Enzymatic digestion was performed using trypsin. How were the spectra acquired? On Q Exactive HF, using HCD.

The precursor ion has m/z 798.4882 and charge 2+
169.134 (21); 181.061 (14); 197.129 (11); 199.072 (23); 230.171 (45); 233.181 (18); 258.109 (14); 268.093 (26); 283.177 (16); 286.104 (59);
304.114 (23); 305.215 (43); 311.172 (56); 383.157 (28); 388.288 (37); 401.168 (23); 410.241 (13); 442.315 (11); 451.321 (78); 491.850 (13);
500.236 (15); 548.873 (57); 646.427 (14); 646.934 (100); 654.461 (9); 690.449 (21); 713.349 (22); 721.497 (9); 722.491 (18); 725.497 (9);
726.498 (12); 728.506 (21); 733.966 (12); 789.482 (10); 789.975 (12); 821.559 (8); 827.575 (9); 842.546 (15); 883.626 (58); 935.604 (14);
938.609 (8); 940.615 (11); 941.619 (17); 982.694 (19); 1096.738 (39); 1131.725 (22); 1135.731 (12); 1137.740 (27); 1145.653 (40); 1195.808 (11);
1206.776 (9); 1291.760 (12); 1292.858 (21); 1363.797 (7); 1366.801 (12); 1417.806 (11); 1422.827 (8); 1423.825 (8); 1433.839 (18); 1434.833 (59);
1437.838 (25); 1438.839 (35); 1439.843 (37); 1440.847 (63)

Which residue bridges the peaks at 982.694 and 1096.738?
The distance between the peaks is 114.044, which fits the residue mass of asparagine (N), 114.043.

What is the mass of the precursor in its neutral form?
(m/z − 1.00728) × 2 = 1594.962 Da.

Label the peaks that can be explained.
y1 (451.321), y2 (883.626), y3 (982.694), y4 (1096.738), y4++ (548.873), y5 (1195.808), y6 (1292.858), y6++ (646.934), y7++ (690.449), y8++ (733.966), b3 (304.114), b4 (401.168), b5 (500.236), b7 (713.349), b8 (1145.653), b2-H2O (199.072), b3-H2O (286.104), b4-H2O (383.157), parent-H2O++ (789.482), parent-NH3++ (789.975), internal PV-CO (169.134), internal PV (197.129), internal PVN (311.172), internal PVNV (410.241), internal NVK[+304.2071] (646.427), internal PVNVK[+304.2071] (842.546), tag ion (305.215)

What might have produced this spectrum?
#1 [+42.0106]-SSSPVNVK[+304.2071]K[+304.2071] (high, 99%)

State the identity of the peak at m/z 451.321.
m/z: 451.321 | Ion: y1 | Description: the last residue (K), charge 1+

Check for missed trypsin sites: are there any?
Yes, 1: after K8.